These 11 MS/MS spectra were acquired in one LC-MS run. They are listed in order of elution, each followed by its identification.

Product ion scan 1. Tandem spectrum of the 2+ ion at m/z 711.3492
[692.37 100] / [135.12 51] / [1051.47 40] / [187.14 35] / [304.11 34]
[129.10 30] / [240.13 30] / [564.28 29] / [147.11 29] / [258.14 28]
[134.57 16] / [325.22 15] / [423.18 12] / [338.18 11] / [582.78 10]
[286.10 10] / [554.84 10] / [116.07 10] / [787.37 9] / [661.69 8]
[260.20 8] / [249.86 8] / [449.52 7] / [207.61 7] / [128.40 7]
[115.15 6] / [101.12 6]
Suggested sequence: VGTIEDDPEYRK (0.90)
Elemental formula: C61H96N16O23
Theoretical neutral mass: 1420.6834 Da
Precursor mass error: +0.3 ppm
Backbone bonds with an ion: 4 of 11
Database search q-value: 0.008
Fragment assignments: {"129.10": "a2", "147.11": "y1", "240.13": "b3-H2O", "258.14": "b3", "582.78": "y9 2+", "692.37": "y5", "1051.47": "y8"}

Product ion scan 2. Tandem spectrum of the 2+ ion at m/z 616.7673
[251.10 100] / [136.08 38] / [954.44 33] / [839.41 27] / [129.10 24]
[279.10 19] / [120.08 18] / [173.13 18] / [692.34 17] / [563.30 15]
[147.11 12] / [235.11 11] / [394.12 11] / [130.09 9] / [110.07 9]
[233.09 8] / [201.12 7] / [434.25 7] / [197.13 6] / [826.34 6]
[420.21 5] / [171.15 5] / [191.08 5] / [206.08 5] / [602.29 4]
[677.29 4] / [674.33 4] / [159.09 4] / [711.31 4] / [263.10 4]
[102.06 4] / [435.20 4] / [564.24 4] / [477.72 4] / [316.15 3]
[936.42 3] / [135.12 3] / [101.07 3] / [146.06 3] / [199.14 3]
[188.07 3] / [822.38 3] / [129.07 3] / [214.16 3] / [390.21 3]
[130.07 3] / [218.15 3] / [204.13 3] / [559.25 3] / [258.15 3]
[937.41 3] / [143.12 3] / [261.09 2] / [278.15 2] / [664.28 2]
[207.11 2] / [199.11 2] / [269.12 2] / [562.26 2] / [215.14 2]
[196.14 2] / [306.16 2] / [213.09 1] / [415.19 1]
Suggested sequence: DYDFEERMK (0.99)
Elemental formula: C53H77N13O19S
Theoretical neutral mass: 1231.5179 Da
Precursor mass error: +1.7 ppm
Backbone bonds with an ion: 8 of 8
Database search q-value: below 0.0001
Fragment assignments: {"102.06": "imm. E", "120.08": "imm. F", "129.10": "y1-H2O", "130.09": "y1-NH3", "136.08": "imm. Y", "147.11": "y1", "235.11": "int(DF-CO)", "251.10": "a2", "261.09": "b2-H2O", "263.10": "int(DF)", "278.15": "y2", "279.10": "b2", "394.12": "b3", "415.19": "int(EER)", "420.21": "y6 2+", "434.25": "y3", "477.72": "y7 2+", "559.25": "y8 2+", "562.26": "int(FEER)", "563.30": "y4", "674.33": "y5-H2O", "692.34": "y5", "822.38": "y6-NH3", "839.41": "y6", "936.42": "y7-H2O", "937.41": "y7-NH3", "954.44": "y7"}

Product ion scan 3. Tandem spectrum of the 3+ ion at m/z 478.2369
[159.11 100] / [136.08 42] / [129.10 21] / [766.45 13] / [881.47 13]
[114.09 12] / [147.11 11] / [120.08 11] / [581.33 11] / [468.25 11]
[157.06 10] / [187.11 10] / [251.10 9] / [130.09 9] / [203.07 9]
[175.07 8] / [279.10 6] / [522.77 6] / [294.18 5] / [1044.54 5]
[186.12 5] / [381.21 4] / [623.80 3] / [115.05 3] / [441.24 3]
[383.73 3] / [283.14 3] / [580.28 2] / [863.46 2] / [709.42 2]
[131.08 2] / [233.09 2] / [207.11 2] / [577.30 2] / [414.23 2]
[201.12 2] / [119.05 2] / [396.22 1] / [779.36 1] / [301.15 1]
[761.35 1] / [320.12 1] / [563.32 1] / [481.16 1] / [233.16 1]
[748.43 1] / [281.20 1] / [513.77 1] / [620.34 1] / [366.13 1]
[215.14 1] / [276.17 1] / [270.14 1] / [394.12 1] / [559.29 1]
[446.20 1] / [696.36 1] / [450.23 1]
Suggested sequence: SVSDYDGKLSSFK (0.99)
Elemental formula: C63H97N15O23
Theoretical neutral mass: 1431.6882 Da
Precursor mass error: +0.5 ppm
Backbone bonds with an ion: 11 of 12
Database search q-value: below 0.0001
Fragment assignments: {"120.08": "imm. F", "129.10": "y1-H2O", "130.09": "y1-NH3", "136.08": "imm. Y", "147.11": "y1", "157.06": "int(SS-H2O)", "159.11": "a2", "175.07": "int(SS)", "186.12": "int(GK)", "187.11": "b2", "201.12": "int(LS)", "203.07": "int(SD)", "251.10": "int(DY-CO)", "276.17": "y2-H2O", "279.10": "int(DY)", "294.18": "y2", "301.15": "int(DGK)", "366.13": "int(SDY)", "381.21": "y3", "383.73": "y7 2+", "394.12": "int(DYD)", "414.23": "int(DGKL)", "441.24": "y8 2+", "450.23": "y4-H2O", "468.25": "y4", "481.16": "int(SDYD)", "513.77": "y9-H2O 2+", "522.77": "y9 2+", "563.32": "y5-H2O", "580.28": "y10 2+", "581.33": "y5", "623.80": "y11 2+", "709.42": "y6", "748.43": "y7-H2O", "766.45": "y7", "863.46": "y8-H2O", "881.47": "y8", "1044.54": "y9"}

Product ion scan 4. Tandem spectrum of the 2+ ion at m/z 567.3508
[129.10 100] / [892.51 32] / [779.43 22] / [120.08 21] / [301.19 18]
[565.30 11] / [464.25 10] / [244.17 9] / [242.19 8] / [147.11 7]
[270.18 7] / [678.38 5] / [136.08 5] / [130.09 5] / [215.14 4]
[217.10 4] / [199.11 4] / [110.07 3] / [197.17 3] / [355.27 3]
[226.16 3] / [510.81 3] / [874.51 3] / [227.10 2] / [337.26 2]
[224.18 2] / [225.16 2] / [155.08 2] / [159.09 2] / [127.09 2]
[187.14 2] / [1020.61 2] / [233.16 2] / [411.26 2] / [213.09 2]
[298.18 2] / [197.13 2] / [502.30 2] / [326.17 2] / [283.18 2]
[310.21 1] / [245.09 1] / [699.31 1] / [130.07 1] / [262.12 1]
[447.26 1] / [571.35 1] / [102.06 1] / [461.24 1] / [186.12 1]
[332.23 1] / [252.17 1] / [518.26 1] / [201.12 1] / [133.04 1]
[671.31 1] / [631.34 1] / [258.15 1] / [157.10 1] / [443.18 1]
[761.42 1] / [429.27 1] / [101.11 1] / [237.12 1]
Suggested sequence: IKLTITYGPK (0.99)
Elemental formula: C54H92N12O14
Theoretical neutral mass: 1132.6856 Da
Precursor mass error: +1.3 ppm
Backbone bonds with an ion: 9 of 9
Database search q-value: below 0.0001
Fragment assignments: {"101.11": "imm. K", "127.09": "int(GP-CO)", "129.10": "y1-H2O", "130.09": "y1-NH3", "136.08": "imm. Y", "147.11": "y1", "155.08": "int(GP)", "187.14": "int(LT-CO)", "197.13": "int(LT-H2O)", "215.14": "int(LT)", "224.18": "b2-H2O", "225.16": "b2-NH3", "226.16": "y2-H2O", "242.19": "b2", "244.17": "y2", "283.18": "y3-H2O", "301.19": "y3", "337.26": "b3-H2O", "355.27": "b3", "429.27": "int(LTIT)", "464.25": "y4", "502.30": "y9-NH3 2+", "510.81": "y9 2+", "565.30": "y5", "678.38": "y6", "761.42": "y7-H2O", "779.43": "y7", "874.51": "y8-H2O", "892.51": "y8", "1020.61": "y9"}

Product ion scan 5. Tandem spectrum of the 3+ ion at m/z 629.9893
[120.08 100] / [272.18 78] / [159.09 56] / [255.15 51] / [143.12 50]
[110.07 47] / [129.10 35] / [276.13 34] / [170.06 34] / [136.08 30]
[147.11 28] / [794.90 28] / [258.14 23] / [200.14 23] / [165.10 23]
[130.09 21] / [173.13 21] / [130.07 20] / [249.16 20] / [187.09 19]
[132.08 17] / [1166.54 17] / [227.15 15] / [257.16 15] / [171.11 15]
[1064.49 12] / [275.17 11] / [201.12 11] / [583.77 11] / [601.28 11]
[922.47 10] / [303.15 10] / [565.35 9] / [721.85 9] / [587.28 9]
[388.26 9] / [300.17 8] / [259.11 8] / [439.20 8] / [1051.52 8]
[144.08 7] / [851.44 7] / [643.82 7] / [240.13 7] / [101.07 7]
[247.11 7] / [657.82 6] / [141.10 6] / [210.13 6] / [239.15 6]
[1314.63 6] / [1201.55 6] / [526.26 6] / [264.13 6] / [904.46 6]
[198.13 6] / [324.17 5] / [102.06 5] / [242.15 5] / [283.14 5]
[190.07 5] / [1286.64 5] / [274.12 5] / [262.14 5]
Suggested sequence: WISIMTERSVC[+57.0215]HLQK (0.90)
Elemental formula: C82H134N24O23S2
Theoretical neutral mass: 1886.9495 Da
Precursor mass error: -1.8 ppm
Backbone bonds with an ion: 5 of 14
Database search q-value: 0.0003
Fragment assignments: {"101.07": "imm. Q", "102.06": "imm. E", "110.07": "imm. H", "129.10": "y1-H2O", "130.09": "y1-NH3", "147.11": "y1", "159.09": "imm. W", "257.16": "y2-H2O", "258.14": "y2-NH3", "272.18": "a2", "275.17": "y2", "300.17": "b2", "388.26": "y3", "794.90": "y13 2+", "851.44": "y14 2+"}

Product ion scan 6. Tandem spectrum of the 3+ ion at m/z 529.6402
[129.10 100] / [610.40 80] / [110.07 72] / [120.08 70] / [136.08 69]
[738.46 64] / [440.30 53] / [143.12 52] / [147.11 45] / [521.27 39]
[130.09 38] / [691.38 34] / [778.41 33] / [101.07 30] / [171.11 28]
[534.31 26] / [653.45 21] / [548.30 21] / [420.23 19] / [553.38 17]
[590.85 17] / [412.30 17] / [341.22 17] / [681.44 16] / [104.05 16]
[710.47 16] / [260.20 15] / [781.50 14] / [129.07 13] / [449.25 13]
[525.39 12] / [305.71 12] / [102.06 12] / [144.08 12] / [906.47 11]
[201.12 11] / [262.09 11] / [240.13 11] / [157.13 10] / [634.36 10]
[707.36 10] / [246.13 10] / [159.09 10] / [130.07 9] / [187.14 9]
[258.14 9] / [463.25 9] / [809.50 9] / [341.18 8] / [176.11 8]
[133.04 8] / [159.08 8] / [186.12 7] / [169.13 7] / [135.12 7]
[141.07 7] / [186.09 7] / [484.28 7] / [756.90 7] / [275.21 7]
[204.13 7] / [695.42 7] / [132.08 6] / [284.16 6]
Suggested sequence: RIAVIGAGASGLTC[+57.0215]IK (0.99)
Elemental formula: C68H123N21O20S
Theoretical neutral mass: 1585.8974 Da
Precursor mass error: +0.9 ppm
Backbone bonds with an ion: 12 of 15
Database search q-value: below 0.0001
Fragment assignments: {"129.10": "y1-H2O", "130.09": "y1-NH3", "133.04": "imm. C(cam)", "147.11": "y1", "186.09": "int(GAG)", "240.13": "int(SGL-H2O)", "258.14": "int(SGL)", "260.20": "y2", "305.71": "b6 2+", "412.30": "a4", "420.23": "y3", "440.30": "b4", "521.27": "y4", "525.39": "a5", "553.38": "b5", "610.40": "b6", "634.36": "y5", "653.45": "a7", "681.44": "b7", "691.38": "y6", "710.47": "a8", "738.46": "b8", "778.41": "y7", "781.50": "a9", "809.50": "b9", "906.47": "y9"}

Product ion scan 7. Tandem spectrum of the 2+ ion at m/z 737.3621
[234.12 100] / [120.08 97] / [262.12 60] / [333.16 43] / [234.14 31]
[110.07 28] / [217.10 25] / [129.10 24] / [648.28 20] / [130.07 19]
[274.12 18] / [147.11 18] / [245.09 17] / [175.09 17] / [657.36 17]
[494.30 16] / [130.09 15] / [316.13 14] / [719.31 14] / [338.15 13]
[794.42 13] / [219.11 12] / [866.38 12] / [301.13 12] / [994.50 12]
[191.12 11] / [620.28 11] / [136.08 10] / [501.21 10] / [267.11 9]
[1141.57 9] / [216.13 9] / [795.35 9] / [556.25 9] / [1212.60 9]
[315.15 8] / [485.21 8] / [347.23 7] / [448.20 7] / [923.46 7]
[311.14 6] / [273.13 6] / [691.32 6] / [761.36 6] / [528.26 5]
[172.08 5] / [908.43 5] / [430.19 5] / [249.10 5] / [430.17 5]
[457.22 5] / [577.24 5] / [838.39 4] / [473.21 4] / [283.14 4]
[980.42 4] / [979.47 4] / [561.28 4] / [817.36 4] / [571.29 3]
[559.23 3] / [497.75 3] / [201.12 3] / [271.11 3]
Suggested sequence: NFAFAEHYFLSK (0.99)
Elemental formula: C72H96N16O18
Theoretical neutral mass: 1472.7089 Da
Precursor mass error: +0.5 ppm
Backbone bonds with an ion: 10 of 11
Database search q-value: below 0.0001
Fragment assignments: {"110.07": "imm. H", "120.08": "imm. F", "129.10": "y1-H2O", "130.09": "y1-NH3", "136.08": "imm. Y", "147.11": "y1", "191.12": "int(FA-CO)", "201.12": "int(LS)", "216.13": "y2-H2O", "219.11": "int(FA)", "234.12": "a2", "234.14": "y2", "245.09": "b2-NH3", "249.10": "int(EH-H2O)", "262.12": "b2", "267.11": "int(EH)", "273.13": "int(HY-CO)", "283.14": "int(YF-CO)", "301.13": "int(HY)", "311.14": "int(YF)", "315.15": "b3-H2O", "316.13": "b3-NH3", "333.16": "b3", "338.15": "int(AEH)", "347.23": "y3", "430.17": "int(EHY)", "448.20": "int(HYF)", "485.21": "int(FAEH)", "494.30": "y4", "497.75": "y8 2+", "501.21": "int(AEHY)", "561.28": "int(HYFL)", "571.29": "y9 2+", "577.24": "int(EHYF)", "657.36": "y5", "794.42": "y6", "817.36": "b7", "923.46": "y7", "980.42": "b8", "994.50": "y8", "1141.57": "y9", "1212.60": "y10"}

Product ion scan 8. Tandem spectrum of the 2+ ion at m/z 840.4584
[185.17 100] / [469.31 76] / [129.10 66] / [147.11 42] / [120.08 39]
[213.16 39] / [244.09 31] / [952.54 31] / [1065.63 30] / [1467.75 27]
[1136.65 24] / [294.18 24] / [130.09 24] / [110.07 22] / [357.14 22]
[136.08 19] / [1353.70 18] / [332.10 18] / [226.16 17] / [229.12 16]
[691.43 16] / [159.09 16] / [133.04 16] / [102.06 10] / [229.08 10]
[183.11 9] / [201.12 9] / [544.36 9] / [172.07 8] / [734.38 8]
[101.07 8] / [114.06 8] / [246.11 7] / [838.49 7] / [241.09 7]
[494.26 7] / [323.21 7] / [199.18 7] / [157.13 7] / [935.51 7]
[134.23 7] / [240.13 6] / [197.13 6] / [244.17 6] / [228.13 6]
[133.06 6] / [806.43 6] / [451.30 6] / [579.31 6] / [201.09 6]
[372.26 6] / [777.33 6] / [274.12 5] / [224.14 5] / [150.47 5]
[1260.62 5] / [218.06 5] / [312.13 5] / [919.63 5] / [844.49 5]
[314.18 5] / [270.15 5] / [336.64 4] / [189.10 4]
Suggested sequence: LVNGC[+57.0215]ALNFFRQIK (0.99)
Elemental formula: C76H122N22O19S
Theoretical neutral mass: 1678.8977 Da
Precursor mass error: +2.7 ppm
Backbone bonds with an ion: 9 of 13
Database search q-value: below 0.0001
Fragment assignments: {"101.07": "imm. Q", "120.08": "imm. F", "129.10": "y1-H2O", "130.09": "y1-NH3", "133.04": "imm. C(cam)", "147.11": "y1", "172.07": "int(NG)", "185.17": "a2", "213.16": "b2", "218.06": "int(GC[+57.0215])", "228.13": "int(LN)", "332.10": "int(NGC[+57.0215])", "544.36": "y4", "691.43": "y5", "734.38": "y12 2+", "838.49": "y6", "935.51": "y7-NH3", "952.54": "y7", "1065.63": "y8", "1136.65": "y9", "1353.70": "y11", "1467.75": "y12"}

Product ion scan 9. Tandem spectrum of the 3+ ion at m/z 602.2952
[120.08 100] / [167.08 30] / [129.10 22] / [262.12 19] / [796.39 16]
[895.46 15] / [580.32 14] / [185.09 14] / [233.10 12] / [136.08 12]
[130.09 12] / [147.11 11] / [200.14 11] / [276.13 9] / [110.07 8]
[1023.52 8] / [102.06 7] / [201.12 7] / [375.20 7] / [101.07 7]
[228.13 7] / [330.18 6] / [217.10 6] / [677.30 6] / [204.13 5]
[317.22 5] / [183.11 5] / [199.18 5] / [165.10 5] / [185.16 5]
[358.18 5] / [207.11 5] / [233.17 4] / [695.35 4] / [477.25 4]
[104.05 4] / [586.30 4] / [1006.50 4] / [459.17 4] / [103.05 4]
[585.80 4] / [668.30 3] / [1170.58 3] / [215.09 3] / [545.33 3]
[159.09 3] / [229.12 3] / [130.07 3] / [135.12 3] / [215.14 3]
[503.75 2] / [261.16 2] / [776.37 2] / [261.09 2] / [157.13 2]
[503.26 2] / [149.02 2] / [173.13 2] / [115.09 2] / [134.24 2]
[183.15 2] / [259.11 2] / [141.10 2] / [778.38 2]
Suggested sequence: EMFNLFQVTDNRYK (0.99)
Elemental formula: C81H121N21O24S
Theoretical neutral mass: 1803.8614 Da
Precursor mass error: +1.3 ppm
Backbone bonds with an ion: 8 of 13
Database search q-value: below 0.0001
Fragment assignments: {"101.07": "imm. Q", "102.06": "a1", "104.05": "imm. M", "120.08": "imm. F", "129.10": "y1-H2O", "130.09": "y1-NH3", "136.08": "imm. Y", "147.11": "y1", "173.13": "int(VT-CO)", "183.11": "int(VT-H2O)", "200.14": "int(NL-CO)", "201.12": "int(VT)", "228.13": "int(NL)", "233.10": "a2", "233.17": "int(LF-CO)", "261.09": "b2", "261.16": "int(LF)", "262.12": "int(FN)", "276.13": "int(FQ)", "375.20": "int(FNL)", "503.26": "y8-H2O 2+", "503.75": "y8-NH3 2+", "580.32": "y4", "585.80": "y9 2+", "586.30": "y9 2+ iso1", "695.35": "y5", "778.38": "y6-H2O", "796.39": "y6", "895.46": "y7", "1006.50": "y8-NH3", "1023.52": "y8", "1170.58": "y9"}

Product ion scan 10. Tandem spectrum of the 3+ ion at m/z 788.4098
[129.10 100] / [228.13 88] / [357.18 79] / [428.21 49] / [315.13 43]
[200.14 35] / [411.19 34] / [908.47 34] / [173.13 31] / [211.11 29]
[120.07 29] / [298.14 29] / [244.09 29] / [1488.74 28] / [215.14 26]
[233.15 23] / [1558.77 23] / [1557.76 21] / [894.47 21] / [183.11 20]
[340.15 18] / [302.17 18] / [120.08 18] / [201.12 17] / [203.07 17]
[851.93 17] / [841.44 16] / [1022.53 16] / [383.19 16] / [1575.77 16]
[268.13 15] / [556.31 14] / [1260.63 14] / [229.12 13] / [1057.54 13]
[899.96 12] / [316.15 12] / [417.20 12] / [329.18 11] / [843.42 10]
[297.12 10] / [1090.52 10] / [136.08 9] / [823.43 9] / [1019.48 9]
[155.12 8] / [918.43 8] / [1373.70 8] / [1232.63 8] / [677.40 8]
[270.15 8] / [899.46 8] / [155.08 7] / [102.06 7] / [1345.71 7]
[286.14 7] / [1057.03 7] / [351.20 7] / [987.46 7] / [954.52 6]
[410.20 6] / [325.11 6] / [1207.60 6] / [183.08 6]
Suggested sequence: LNEAKPSTIATSMRDSLIDSLT (0.99)
Elemental formula: C99H171N27O37S
Theoretical neutral mass: 2362.2050 Da
Precursor mass error: +1.1 ppm
Backbone bonds with an ion: 11 of 21
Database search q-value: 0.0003
Fragment assignments: {"102.06": "y1-H2O", "120.07": "y1", "173.13": "int(SL-CO)", "183.11": "int(SL-H2O)", "200.14": "a2", "201.12": "int(SL)", "203.07": "int(DS)", "211.11": "b2-NH3", "215.14": "y2-H2O", "228.13": "b2", "229.12": "int(ID)", "233.15": "y2", "244.09": "int(NE)", "268.13": "int(PST-H2O)", "270.15": "b5-NH3 2+", "286.14": "int(PST)", "297.12": "int(NEA-H2O)", "298.14": "int(DSL-H2O)", "302.17": "y3-H2O", "315.13": "int(NEA)", "316.15": "int(DSL)", "329.18": "a3", "340.15": "b3-NH3", "357.18": "b3", "410.20": "b4-H2O", "411.19": "b4-NH3", "417.20": "y4-H2O", "428.21": "b4", "556.31": "b5", "823.43": "b8-H2O", "841.44": "b8", "851.93": "b16 2+", "899.46": "b17-H2O 2+", "899.96": "b17-NH3 2+", "908.47": "b17 2+", "954.52": "b9", "1022.53": "b19 2+", "1057.03": "b20-H2O 2+", "1057.54": "b20-NH3 2+"}

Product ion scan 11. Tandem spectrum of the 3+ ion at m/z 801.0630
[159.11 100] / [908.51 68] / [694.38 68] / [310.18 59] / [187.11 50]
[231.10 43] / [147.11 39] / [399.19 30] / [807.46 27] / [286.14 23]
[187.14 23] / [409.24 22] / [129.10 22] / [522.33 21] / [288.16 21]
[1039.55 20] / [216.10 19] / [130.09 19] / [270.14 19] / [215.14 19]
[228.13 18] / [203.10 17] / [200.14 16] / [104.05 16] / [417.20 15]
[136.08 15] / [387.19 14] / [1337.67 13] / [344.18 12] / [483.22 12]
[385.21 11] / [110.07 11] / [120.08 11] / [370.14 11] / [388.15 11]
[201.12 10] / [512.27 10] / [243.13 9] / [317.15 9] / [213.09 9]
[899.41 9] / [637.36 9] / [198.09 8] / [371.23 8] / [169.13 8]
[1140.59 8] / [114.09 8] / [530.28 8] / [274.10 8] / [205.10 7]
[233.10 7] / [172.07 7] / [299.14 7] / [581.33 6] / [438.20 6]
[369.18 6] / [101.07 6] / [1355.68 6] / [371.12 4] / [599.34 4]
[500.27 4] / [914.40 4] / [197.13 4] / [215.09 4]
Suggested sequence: SVTELNGDTITNTM[+15.9949]TLGDIVYK (0.99)
Elemental formula: C102H169N25O39S
Theoretical neutral mass: 2400.1730 Da
Precursor mass error: -2.4 ppm
Backbone bonds with an ion: 12 of 21
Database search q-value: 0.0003
Fragment assignments: {"104.05": "imm. M", "129.10": "y1-H2O", "130.09": "y1-NH3", "136.08": "imm. Y", "147.11": "y1", "159.11": "a2", "172.07": "int(NG)", "187.11": "b2", "187.14": "int(TI-CO)", "197.13": "int(TI-H2O)", "198.09": "int(TN-H2O)", "200.14": "int(LN-CO)", "201.12": "int(VT)", "203.10": "int(TE-CO)", "213.09": "int(TE-H2O)", "215.14": "int(TI)", "216.10": "int(TN)", "228.13": "int(LN)", "231.10": "int(TE)", "243.13": "int(EL)", "270.14": "b3-H2O", "274.10": "int(GDT)", "286.14": "int(LGD)", "288.16": "b3", "299.14": "int(TNT-H2O)", "310.18": "y2", "317.15": "int(TNT)", "344.18": "int(TEL)", "385.21": "int(GDIV)", "387.19": "int(GDTI)", "388.15": "int(NGDT)", "399.19": "b4-H2O", "409.24": "y3", "417.20": "b4", "512.27": "b5-H2O", "522.33": "y4", "530.28": "b5", "637.36": "y5", "694.38": "y6", "807.46": "y7", "899.41": "b9-H2O", "908.51": "y8"}

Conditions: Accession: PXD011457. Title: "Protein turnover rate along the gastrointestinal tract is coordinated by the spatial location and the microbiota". The sample was taken from Mus musculus. Sample details: fraction: SAX fraction pH 3. The protease here was trypsin. Which fragmentation method? HCD.